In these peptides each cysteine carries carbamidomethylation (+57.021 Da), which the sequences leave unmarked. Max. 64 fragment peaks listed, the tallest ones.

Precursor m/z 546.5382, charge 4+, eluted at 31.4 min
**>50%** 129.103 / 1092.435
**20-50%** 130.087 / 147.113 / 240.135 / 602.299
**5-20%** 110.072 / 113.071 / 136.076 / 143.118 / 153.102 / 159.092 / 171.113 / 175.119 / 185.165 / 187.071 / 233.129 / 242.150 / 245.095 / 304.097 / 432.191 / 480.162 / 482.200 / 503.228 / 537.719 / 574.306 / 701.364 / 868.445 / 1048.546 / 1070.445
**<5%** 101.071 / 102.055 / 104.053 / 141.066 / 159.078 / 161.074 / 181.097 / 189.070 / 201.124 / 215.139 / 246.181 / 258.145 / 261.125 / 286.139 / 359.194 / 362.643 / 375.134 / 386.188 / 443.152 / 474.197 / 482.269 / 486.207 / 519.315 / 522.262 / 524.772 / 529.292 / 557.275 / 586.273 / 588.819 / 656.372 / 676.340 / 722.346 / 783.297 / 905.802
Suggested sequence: KGMDAVVIEKPM(+15.99)PDHTTAVK
Confidence in the match: fairly high
Elemental formula: C94H159N25O30S2; Bond coverage: 9 of 19; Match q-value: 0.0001; Protein match: Acetate kinase (ackA, A0A0B7H073)
Explained peaks: 102.06 (E immonium); 104.05 (M immonium); 110.07 (H immonium); 129.10 (y1-H2O); 130.09 (y1-NH3); 147.11 (y1); 201.12 (y4-NH3++); 246.18 (y2); 286.14 (DAV internal); 304.10 (GMD internal); 375.13 (GMDA internal); 432.19 (b4); 486.21 (b5-NH3); 503.23 (b5); 519.32 (y5); 574.31 (a6); 602.30 (b6); 656.37 (y6); 676.34 (y12-H2O++); 701.36 (b7); 868.45 (y8); 1048.55 (y10-CH4SO)

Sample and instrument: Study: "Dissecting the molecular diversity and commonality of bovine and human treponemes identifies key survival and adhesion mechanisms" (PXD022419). Recorded for this sample: material: cell pellet. The peptides come from proteins digested with trypsin. The instrument was Q Exactive.